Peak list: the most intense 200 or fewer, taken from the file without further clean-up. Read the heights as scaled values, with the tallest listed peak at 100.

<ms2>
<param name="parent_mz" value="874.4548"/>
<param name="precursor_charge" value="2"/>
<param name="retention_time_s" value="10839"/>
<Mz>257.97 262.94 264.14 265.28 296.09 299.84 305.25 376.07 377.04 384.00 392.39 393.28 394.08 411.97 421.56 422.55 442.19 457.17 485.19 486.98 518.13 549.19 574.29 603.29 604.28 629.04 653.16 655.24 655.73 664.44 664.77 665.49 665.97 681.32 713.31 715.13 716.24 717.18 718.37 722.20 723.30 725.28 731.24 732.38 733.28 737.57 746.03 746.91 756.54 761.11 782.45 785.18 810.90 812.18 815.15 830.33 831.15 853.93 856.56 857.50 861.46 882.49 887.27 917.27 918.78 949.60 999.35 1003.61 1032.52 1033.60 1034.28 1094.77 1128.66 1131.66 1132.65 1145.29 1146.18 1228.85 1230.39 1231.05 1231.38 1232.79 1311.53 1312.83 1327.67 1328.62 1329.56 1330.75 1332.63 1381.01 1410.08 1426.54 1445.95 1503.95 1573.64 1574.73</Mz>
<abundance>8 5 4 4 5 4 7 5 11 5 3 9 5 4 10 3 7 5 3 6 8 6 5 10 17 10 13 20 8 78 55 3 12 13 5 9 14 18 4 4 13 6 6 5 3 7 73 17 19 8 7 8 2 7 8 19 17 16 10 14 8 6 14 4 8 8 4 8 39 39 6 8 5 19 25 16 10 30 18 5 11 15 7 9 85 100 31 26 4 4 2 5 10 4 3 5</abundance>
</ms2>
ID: SGLYPVVDSVQWIER (99%)
PTMs: none
Theoretical neutral mass: 1746.8941 Da
Intensity explained: 34%
Cleavages seen: 10 of 14
Species: Escherichia coli
Measured neutral mass: 1746.895 Da
Residues whose order the peaks leave open: S1-L3, W12-E14
Peak labels:
257.97,b3
518.13,b5
603.29,y4
655.24,y11-H2O^2+
664.44,y11^2+
713.31,y5-H2O
716.24,b7
731.24,y5
746.03,y12^2+
830.33,y6
917.27,y7
999.35,b10-H2O
1032.52,y8
1131.66,y9
1145.29,b11
1146.18,b11 iso1
1230.39,y10
1327.67,y11
1426.54,b13-H2O
1573.64,b14

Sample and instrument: The sample is from Escherichia coli. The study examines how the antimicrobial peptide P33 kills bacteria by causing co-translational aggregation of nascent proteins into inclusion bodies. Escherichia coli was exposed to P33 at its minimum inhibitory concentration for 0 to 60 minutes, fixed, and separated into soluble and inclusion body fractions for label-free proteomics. Conditions of this sample: material: cells. Enzymatic digestion was performed using trypsin. Run on LTQ Orbitrap Elite. Fragments were measured at unit resolution, so match them within 0.5 m/z.